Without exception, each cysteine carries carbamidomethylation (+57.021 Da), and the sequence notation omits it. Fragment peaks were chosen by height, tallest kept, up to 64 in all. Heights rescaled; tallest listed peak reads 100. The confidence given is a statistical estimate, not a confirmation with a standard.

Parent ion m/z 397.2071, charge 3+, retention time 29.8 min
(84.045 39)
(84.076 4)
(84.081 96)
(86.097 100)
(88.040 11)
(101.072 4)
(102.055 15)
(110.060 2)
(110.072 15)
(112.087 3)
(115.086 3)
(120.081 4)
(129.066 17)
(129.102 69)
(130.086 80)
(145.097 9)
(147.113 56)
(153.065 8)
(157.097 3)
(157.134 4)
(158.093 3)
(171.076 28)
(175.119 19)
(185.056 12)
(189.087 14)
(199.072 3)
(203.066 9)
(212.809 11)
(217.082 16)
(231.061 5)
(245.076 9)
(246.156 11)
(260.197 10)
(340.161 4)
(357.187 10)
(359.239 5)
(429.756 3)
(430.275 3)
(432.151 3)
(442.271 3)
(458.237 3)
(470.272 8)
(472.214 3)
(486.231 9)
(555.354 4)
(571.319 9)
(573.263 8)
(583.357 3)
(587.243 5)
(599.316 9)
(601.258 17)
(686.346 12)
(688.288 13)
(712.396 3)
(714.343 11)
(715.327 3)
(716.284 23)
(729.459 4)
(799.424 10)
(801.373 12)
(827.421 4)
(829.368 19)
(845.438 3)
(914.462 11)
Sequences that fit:
1. TDDEARELLK - 99%
Modifications: none | Chemical formula: C49H84N14O20 | Monoisotopic mass: 1188.5986 Da | Error: +0.7 ppm | Bonds covered: 6 of 9 | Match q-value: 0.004 | Protein match: Large ribosomal subunit protein uL5 (rplE, N0B7E8) | Position in protein: 208-217 | Neutral mass: 1188.599 Da
Matched peaks: immonium E-18 at 84.05, immonium K-17 at 84.08, immonium L/I at 86.10, immonium D at 88.04, immonium E at 102.06, immonium R-17 at 112.09, y1-18 at 129.10, y1-17 at 130.09, y1 at 147.11, a2 at 189.09, b2-18 at 199.07, b2 at 217.08, y2 at 260.20, int(EAR) at 357.19, y7^2+ at 429.76, int(AREL) at 470.27, int(DEAR) at 472.21, int(EARE) at 486.23, b6 at 688.29, y6 at 729.46

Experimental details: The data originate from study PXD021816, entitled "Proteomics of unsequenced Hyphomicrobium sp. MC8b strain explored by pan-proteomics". The sample is from Hyphomicrobium sp. MC8b. Experimental condition: strain: MC8b; material: cells; medium: mineral minimal medium; time: exponential phase; genome: PRJEB40967. The enzyme used for digestion was trypsin. Run on Q Exactive HF.